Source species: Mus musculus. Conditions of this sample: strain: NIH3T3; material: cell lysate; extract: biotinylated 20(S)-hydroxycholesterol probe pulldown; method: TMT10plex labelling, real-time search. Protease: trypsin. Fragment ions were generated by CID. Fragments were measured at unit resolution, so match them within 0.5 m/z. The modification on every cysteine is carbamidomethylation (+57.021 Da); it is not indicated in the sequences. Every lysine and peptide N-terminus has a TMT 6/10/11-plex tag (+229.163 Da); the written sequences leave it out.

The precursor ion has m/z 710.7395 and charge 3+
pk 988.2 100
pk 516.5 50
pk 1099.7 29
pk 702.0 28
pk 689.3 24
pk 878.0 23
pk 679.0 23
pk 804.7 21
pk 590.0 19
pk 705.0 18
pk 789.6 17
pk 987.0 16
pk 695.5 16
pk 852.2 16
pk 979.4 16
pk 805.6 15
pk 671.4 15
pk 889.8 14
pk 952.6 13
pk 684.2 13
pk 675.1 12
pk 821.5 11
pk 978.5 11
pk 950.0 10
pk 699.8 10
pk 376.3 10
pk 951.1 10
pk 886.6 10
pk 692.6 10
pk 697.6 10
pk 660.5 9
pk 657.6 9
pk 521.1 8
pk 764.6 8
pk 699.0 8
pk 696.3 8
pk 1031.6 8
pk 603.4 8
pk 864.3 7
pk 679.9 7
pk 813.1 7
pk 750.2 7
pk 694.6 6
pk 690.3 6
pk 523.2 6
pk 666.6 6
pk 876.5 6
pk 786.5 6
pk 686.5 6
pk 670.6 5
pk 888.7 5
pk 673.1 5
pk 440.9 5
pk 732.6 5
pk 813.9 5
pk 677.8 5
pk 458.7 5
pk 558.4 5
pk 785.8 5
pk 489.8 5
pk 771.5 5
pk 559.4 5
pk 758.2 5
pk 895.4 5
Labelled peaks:
m/z 376.3: y1+ +K
m/z 603.4: y3+ +NI
m/z 732.6: y4+ +E
m/z 789.6: y5+ +G
m/z 952.6: y6+ +Y
m/z 1099.7: y7+ +F
m/z 786.5: y9++ +KD
m/z 886.6: y11++ +TV
m/z 1031.6: b5+
m/z 516.5: b5++
m/z 590.0: b6++ +F
m/z 671.4: b7++ +Y
m/z 699.8: b8++ +G
m/z 764.6: b9++ +E
m/z 821.5: b10++ +N
m/z 771.5: y5-H2O+
m/z 705.0: p-H2O+++
Likeliest peptide: ETVKDFYGENIK
Confidence: 0.99
Not ruled out: none close
Modifications: only the fixed ones | Chemical formula: C89[13C]12H159N18[15N]3O28 | Intensity explained: 30% | Backbone bonds with an ion: 9 of 11